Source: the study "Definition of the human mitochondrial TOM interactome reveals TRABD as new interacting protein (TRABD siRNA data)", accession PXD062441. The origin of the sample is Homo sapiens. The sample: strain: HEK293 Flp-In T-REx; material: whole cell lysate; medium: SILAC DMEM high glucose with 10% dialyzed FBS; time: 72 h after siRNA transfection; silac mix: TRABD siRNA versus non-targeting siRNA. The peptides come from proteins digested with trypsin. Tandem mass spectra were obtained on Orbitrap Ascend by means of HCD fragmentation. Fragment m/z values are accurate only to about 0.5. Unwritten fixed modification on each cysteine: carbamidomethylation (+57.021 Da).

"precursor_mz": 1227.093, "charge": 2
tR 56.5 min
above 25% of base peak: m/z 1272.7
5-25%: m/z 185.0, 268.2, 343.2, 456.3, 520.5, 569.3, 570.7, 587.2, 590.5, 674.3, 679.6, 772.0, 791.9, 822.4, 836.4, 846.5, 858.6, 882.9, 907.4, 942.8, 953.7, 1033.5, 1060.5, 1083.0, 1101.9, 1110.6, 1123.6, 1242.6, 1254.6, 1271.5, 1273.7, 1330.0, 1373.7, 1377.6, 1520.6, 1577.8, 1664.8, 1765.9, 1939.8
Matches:
1) ATLVESSTSGFTPGGGGSSVSMIASR(+10), very likely, 90%
Theoretical neutral mass: 2452.1779 Da
Share of listed intensity explained: 60%
Bond coverage: 12 of 25
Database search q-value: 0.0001
Protein match: Nuclear autoantigenic sperm protein (NASP, P49321)
Position in protein: 672-697
Measured neutral mass: 2452.171 Da
Labelled peaks: 185.0: y1 | 268.2: b3-H2O | 343.2: y3 | 456.3: y4 | 569.3: y5-H2O | 587.2: y5 | 674.3: y6 | 858.6: b9-H2O | 1254.6: y14-H2O | 1272.7: y14 | 1273.7: y14 M+1 | 1373.7: y15 | 1520.6: y16 | 1577.8: y17 | 1664.8: y18 | 1765.9: y19 | 1939.8: y21